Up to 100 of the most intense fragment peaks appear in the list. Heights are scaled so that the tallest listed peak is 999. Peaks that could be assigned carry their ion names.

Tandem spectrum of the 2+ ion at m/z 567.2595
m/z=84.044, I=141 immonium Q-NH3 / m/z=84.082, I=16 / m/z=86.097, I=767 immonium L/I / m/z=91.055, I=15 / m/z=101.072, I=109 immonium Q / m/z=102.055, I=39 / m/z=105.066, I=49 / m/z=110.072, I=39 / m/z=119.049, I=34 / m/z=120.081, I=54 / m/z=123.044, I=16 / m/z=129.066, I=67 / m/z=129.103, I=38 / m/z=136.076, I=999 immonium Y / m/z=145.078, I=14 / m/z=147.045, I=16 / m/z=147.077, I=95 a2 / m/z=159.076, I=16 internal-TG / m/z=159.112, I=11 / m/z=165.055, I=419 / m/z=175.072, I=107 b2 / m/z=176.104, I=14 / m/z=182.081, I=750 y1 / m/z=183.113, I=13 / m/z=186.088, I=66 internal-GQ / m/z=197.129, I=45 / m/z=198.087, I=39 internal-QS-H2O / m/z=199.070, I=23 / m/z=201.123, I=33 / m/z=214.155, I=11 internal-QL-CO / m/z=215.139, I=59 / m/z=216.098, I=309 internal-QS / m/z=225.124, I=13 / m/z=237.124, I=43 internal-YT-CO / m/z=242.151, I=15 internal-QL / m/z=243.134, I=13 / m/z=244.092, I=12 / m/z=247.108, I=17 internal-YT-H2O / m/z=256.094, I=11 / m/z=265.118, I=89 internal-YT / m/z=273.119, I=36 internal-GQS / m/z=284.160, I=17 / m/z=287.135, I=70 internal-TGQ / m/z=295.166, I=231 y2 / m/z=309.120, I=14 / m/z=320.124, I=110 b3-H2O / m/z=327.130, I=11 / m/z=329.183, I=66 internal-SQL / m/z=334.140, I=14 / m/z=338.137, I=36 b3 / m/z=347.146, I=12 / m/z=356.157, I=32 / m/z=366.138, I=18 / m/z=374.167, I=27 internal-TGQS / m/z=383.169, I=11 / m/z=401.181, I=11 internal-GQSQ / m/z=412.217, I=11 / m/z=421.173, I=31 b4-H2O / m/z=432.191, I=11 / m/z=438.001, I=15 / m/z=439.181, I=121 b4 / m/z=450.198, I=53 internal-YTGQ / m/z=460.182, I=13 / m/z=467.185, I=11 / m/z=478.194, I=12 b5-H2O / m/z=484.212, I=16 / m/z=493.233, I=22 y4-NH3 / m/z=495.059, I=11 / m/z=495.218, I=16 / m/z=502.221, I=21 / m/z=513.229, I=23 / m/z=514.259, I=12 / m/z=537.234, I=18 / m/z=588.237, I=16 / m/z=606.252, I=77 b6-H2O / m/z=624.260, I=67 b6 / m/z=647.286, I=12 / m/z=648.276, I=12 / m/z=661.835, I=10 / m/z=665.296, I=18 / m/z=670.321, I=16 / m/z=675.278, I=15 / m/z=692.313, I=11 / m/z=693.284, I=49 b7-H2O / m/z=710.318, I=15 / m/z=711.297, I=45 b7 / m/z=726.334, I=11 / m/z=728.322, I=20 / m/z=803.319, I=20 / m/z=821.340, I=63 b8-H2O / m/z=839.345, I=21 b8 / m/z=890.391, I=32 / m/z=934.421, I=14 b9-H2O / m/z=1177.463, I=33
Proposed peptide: SSYTGQSQLY, probability 99%
PTMs: none
Matched intensity: 75%
Bond coverage: 7 of 9
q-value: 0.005
Protein match: Protein transport protein Sec31A (SEC31A, O94979)
Species: Homo sapiens
Measured neutral mass: 1132.504 Da
Stretches of unproven order: G5-Q6

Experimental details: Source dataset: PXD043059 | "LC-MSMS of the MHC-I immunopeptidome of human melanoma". organism=Homo sapiens. Conditions of this sample: extract: MHC class I immunoprecipitated peptides. The peptides were not produced by a protease digestion step. The instrument in this experiment was orbitrap.